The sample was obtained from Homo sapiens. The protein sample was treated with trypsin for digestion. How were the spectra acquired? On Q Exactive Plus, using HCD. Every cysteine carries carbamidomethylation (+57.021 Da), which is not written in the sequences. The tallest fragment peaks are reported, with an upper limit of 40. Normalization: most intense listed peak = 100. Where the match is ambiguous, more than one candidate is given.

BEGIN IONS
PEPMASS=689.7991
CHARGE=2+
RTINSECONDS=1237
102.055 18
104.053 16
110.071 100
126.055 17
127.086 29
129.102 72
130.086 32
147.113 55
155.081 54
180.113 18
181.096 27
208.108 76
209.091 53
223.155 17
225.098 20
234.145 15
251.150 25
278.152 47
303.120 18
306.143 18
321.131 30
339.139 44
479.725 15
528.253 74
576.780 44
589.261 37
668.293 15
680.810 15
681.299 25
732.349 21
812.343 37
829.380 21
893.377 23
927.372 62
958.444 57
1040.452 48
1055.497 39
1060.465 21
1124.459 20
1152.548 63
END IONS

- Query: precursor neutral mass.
  Mass (neutral) 1377.584 Da, computed as (m/z − 1.00728) × 2.

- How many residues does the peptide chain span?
  A total of 13 residues.

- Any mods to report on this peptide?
  The answer is no.

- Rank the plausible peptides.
  1) NSHLDGSSSSEMK (99%)

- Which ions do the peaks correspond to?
  - 102.06: imm. E
- 104.05: imm. M
- 110.07: imm. H
- 129.10: y1-H2O
- 130.09: y1-NH3
- 147.11: y1
- 278.15: y2
- 321.13: b3-H2O
- 339.14: b3
- 589.26: y11²⁺
- 668.29: y6
- 812.34: y8
- 927.37: y9
- 1040.45: y10
Likely also present: QPPPPESGPEQSK, charge 2, m/z 689.34; its peaks: y2 234.15, y7 732.35, y9 958.44, y10 1055.50, y11 1152.55